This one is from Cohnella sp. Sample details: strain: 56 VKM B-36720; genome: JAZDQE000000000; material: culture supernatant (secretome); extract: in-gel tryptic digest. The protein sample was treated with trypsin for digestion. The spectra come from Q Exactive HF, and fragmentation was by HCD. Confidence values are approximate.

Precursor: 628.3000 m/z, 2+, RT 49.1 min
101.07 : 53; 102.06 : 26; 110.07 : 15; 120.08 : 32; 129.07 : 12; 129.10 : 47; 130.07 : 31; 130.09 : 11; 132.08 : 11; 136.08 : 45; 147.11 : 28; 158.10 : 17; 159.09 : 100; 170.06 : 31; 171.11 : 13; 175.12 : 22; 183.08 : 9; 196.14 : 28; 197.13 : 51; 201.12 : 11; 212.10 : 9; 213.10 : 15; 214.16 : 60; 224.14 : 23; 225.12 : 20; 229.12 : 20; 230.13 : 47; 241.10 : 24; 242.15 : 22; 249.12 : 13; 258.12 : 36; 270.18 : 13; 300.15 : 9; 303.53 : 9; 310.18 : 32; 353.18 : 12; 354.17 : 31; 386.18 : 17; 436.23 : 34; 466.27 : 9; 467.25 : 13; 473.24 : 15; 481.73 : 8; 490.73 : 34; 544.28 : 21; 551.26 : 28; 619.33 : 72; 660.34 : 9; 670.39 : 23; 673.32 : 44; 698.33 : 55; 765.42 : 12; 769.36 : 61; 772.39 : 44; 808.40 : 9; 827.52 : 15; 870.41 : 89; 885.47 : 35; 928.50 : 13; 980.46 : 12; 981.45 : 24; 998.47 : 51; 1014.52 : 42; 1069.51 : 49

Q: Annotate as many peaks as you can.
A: 159.09 [immonium W], 870.41 [y7], 769.36 [y6], 698.33 [y5], 101.07 [immonium Q], 998.47 [y8], 1069.51 [y9], 230.13 [a2], 258.12 [b2], 436.23 [y3], 490.73 [y8-H2O++], 120.08 [immonium F], 551.26 [y4], 981.45 [y8-NH3], 175.12 [y1], 386.18 [b3], 980.46 [y8-H2O]

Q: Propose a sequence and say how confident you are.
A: WAQTAFDNFR
Certainty: confident
Other possibilities: none found